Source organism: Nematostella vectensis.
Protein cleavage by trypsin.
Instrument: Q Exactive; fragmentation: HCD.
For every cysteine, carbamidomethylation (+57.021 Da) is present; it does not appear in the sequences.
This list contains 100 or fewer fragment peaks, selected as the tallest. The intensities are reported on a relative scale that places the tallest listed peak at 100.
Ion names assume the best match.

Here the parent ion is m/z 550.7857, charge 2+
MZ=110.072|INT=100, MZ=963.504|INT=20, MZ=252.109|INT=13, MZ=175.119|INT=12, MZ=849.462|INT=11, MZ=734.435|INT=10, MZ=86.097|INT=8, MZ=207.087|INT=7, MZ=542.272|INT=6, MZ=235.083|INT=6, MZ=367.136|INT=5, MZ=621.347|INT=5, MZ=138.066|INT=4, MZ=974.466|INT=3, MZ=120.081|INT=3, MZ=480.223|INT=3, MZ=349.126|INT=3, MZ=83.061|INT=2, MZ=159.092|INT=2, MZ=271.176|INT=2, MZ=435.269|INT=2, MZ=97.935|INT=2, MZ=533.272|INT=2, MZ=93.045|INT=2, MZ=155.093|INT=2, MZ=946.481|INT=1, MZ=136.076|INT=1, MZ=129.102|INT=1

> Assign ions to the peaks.
y1 +R 175.12, y3 +FI 435.27, y4 +W 621.35, y5 +I 734.44, y6 +D 849.46, y7 +N 963.50, b2 +HN 252.11, b3 +D 367.14, b4 +I 480.22, y2-NH3 271.18, y7-NH3 946.48, b2-NH3 235.08, b3-H2O 349.13, p-NH3++ 542.27, imm(L/I) 86.10, imm(H) 110.07, imm(F) 120.08, imm(W) 159.09

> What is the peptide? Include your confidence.
HNDIWFIR (prob. 99%)

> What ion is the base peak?
m/z 110.072 = imm(H); the immonium ion of histidine.

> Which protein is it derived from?
HEBP2 protein (NEMVEDRAFT_v1g125664, A7SP48), residues 134 to 141.